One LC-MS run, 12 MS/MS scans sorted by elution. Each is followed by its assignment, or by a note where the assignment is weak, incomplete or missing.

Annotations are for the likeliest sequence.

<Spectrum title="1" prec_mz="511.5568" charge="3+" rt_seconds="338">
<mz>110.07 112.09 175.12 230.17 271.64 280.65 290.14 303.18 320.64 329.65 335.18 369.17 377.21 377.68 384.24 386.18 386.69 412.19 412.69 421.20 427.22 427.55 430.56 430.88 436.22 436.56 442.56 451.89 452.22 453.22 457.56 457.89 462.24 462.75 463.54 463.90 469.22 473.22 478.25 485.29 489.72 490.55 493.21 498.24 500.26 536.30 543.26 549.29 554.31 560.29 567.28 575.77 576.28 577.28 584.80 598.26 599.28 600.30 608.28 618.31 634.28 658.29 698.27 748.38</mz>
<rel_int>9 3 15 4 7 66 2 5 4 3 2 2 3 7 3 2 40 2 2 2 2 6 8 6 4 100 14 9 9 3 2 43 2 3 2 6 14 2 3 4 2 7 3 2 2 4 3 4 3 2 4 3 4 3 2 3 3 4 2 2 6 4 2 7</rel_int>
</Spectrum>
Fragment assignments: -
Proposed peptide: no reliable match

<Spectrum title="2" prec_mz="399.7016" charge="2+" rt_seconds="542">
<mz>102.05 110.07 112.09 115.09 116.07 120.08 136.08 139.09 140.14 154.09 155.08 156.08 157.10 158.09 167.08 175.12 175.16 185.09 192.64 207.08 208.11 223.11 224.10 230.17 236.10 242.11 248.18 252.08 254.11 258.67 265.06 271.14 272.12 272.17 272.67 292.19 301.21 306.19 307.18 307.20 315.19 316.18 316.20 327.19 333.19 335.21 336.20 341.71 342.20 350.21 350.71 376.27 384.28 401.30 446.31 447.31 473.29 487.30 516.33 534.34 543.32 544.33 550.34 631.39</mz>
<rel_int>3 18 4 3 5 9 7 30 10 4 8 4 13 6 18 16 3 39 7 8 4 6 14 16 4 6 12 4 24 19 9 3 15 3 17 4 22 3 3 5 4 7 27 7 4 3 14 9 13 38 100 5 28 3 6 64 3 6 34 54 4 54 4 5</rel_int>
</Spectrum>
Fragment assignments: -
Proposed peptide: no reliable match

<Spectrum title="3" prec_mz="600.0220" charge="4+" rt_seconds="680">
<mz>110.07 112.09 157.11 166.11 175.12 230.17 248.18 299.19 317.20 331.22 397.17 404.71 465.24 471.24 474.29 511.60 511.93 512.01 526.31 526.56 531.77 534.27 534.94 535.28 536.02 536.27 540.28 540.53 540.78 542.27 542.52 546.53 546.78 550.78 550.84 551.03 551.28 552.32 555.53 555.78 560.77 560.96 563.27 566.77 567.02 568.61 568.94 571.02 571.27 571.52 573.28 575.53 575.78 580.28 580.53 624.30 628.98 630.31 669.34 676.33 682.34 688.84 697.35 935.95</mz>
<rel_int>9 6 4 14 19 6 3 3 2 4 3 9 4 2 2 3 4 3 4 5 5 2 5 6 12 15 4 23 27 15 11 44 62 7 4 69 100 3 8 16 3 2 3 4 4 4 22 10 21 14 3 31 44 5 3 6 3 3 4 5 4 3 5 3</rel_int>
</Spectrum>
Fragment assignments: -
Proposed peptide: no reliable match

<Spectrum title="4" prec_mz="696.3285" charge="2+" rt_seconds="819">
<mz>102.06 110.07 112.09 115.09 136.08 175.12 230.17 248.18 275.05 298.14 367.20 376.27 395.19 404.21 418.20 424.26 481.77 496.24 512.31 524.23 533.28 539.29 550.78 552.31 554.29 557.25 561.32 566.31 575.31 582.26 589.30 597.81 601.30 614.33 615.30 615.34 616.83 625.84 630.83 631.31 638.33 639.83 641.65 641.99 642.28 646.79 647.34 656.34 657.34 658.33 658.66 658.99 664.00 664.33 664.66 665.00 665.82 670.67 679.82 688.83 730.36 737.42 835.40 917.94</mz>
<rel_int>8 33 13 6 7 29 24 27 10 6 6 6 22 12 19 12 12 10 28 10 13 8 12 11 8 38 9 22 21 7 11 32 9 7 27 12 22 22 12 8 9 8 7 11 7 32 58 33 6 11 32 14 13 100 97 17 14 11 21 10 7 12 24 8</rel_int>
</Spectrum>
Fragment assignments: -
Proposed peptide: no confident match

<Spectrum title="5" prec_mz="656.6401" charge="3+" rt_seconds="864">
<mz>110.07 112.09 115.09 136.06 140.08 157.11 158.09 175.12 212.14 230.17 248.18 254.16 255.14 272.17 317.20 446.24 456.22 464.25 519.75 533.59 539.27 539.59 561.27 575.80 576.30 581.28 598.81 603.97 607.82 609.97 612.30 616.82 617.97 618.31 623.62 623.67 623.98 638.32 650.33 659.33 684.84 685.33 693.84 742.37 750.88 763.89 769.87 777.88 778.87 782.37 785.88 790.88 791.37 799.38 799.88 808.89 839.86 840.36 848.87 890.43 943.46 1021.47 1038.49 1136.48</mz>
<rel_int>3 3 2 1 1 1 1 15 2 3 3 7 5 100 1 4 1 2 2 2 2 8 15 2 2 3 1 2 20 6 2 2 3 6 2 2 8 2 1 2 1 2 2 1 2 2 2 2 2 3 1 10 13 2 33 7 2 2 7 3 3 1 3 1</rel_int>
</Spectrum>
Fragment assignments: 175.12 y(1) +R, 272.17 y(2) +P, 539.27 y(10)(2+), 317.20 b(1) +[TMT6plex]-S, 1136.48 b(8), 848.87 b(13)(2+), 157.11 y(1)-H2O, 158.09 y(1)-NH3, 254.16 y(2)-H2O, 255.14 y(2)-NH3, 742.37 b(12)-H3PO4(2+), 799.88 b(13)-H3PO4(2+), 839.86 b(13)-H2O(2+), 840.36 b(13)-NH3(2+), 623.98 prec-H3PO4(3+), 112.09 immonium R-NH3, 230.17 tag ion
Proposed peptide: [TMT6plex]-SLT[Phospho]IS[Phospho]TSGSTTRDPR
Confidence in the match: long shot, 35%
Other contenders: [TMT6plex]-S[Phospho]LTIS[Phospho]TSGSTTRDPR, long shot, 5%
These differ only in where the modification sits.

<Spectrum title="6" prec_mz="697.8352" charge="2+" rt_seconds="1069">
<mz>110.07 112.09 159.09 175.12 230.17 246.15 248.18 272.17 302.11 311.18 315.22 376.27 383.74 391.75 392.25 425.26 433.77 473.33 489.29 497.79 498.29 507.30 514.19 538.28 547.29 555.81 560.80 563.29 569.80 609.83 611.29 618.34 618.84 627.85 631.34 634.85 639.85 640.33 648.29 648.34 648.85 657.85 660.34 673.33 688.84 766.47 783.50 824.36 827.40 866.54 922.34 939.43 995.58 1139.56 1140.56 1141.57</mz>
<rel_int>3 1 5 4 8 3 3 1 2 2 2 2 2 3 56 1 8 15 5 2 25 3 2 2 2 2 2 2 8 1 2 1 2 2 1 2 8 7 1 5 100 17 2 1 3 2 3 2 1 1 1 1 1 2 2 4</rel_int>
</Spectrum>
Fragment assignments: -
Proposed peptide: no reliable match

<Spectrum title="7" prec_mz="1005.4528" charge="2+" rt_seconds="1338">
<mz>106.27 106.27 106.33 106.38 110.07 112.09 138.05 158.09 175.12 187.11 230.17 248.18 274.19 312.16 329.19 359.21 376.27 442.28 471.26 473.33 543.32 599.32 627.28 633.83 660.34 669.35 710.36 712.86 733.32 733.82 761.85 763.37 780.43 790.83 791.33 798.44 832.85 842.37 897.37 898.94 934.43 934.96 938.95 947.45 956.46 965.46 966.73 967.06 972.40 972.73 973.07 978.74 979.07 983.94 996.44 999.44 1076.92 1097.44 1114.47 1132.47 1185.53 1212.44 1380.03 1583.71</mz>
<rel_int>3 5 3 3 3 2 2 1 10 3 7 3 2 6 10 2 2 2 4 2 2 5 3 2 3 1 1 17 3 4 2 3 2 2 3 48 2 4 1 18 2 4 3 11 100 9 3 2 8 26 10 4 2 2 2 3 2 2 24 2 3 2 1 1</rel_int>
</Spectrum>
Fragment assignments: -
Proposed peptide: none found

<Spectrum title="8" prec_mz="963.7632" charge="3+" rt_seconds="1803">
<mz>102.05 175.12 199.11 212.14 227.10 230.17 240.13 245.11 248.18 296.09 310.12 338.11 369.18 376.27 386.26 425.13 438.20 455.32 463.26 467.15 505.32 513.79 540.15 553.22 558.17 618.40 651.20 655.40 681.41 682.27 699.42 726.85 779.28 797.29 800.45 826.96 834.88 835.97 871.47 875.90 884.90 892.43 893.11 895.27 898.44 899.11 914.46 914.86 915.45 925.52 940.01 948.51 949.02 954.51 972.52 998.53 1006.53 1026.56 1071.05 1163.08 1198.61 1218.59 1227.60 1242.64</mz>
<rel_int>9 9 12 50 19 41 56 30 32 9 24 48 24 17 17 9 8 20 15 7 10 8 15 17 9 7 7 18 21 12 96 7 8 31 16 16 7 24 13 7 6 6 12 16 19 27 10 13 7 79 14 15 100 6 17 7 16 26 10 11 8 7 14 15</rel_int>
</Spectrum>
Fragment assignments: -
Proposed peptide: no peptide assigned

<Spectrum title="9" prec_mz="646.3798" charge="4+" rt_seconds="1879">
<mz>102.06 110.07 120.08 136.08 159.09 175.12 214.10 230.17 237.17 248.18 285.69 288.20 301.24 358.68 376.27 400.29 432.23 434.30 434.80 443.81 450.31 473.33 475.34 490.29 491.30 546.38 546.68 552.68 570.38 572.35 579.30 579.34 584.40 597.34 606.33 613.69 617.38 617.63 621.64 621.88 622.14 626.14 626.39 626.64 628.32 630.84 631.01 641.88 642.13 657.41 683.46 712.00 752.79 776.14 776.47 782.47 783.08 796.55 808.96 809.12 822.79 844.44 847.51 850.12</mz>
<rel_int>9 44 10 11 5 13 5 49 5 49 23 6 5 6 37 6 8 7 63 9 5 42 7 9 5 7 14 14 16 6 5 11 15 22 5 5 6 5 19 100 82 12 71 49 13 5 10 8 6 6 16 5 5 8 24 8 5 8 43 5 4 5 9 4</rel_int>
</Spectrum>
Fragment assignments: 376.27 y(1) +K[TMT6plex], 475.34 y(2) +V, 546.38 y(3) +A, 847.51 y(6) +ETA, 808.96 y(11)(2+), 400.29 b(3)(2+) +[TMT6plex]-VLK[TMT6plex], 579.34 b(9)(3+), 434.80 b(4)-H3PO4(2+), 301.24 a(1), 621.88 prec-H3PO4(4+), 641.88 prec-H2O(4+), 642.13 prec-NH3(4+), 102.06 immonium E, 230.17 tag ion, 622.14 prec-H3PO4(4+) iso1
Proposed peptide: [TMT6plex]-VLK[TMT6plex]S[Phospho]PEK[TMT6plex]ADETAAVK[TMT6plex]
Confidence in the match: toss-up, 55%
Other contenders: -

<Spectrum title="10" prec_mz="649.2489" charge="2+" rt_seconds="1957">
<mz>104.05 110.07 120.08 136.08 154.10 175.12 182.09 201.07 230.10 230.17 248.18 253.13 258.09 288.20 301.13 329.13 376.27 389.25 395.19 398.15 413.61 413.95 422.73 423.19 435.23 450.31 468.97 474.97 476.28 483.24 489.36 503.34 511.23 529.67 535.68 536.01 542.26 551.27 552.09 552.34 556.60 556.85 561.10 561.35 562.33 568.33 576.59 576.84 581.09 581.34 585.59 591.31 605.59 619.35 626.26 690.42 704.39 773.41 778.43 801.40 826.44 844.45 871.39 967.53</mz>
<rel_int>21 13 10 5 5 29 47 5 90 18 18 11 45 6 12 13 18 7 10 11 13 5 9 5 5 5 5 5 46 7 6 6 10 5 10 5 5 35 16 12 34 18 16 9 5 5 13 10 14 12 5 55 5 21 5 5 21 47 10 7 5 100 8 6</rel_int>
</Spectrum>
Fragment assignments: -
Proposed peptide: unidentified

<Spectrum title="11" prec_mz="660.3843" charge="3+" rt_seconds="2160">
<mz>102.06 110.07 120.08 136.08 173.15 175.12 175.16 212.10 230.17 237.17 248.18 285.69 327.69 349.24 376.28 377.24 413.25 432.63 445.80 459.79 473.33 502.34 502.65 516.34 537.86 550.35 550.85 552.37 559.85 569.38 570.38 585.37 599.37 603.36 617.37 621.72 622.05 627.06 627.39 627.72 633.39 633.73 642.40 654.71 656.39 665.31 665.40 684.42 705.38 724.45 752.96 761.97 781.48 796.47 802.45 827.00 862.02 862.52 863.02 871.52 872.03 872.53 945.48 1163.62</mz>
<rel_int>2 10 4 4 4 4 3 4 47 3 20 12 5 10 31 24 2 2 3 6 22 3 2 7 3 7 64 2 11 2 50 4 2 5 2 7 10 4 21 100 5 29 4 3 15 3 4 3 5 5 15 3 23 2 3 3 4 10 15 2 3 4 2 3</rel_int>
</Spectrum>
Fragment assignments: 376.28 y(1) +K[TMT6plex], 473.33 y(2) +P, 237.17 y(2)(2+), 570.38 y(3) +P, 285.69 y(3)(2+), 684.42 y(4) +N, 781.48 y(5) +P, 377.24 b(1) +[TMT6plex]-F, 459.79 b(4)(2+) +PSK[TMT6plex], 516.34 b(5)(2+) +L, 705.38 b(8)(2+) +S[Phospho]PN, 552.37 y(3)-H2O, 752.96 y(10)-H3PO4(2+), 550.85 b(6)-H3PO4(2+), 599.37 b(7)-H3PO4(2+), 656.39 b(8)-H3PO4(2+), 349.24 a(1), 627.72 prec-H3PO4(3+), 654.71 prec-NH3(3+), 212.10 PN internal, 120.08 immonium F, 230.17 tag ion
Proposed peptide: [TMT6plex]-FPSK[TMT6plex]LS[Phospho]PNPPK[TMT6plex]
Confidence in the match: very likely, 95%
Other contenders: -
Backbone bonds with an ion: 8 of 10 | Source protein: PDZ and LIM domain protein 2 (pdlim2, A0A8M3AVD9)

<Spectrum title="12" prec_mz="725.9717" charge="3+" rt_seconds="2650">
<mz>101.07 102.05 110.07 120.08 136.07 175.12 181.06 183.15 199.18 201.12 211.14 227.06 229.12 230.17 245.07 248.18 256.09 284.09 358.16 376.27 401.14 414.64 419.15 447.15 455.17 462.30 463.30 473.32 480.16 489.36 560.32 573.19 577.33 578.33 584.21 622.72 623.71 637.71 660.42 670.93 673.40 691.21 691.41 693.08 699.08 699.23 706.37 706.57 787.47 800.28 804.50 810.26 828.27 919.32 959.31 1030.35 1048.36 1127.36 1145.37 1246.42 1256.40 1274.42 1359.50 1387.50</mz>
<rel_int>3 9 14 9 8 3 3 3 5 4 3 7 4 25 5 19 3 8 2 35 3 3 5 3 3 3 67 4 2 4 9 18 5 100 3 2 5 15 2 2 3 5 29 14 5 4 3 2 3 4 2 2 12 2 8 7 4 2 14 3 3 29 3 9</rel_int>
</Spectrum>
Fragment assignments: -
Proposed peptide: unassigned

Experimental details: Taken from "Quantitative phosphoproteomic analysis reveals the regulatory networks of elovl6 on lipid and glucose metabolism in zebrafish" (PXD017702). The biological source of the sample is Danio rerio. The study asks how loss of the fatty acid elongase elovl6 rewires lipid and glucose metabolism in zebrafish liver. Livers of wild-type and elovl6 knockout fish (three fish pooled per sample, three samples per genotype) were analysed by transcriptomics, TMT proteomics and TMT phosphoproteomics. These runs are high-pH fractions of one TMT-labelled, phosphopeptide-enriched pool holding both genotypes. Sample details: material: liver; extract: IMAC phosphopeptide enrichment; tmt mix: wild type and elovl6 knockout livers. Enzyme: trypsin. MS/MS on Q Exactive Plus, fragmentation by HCD.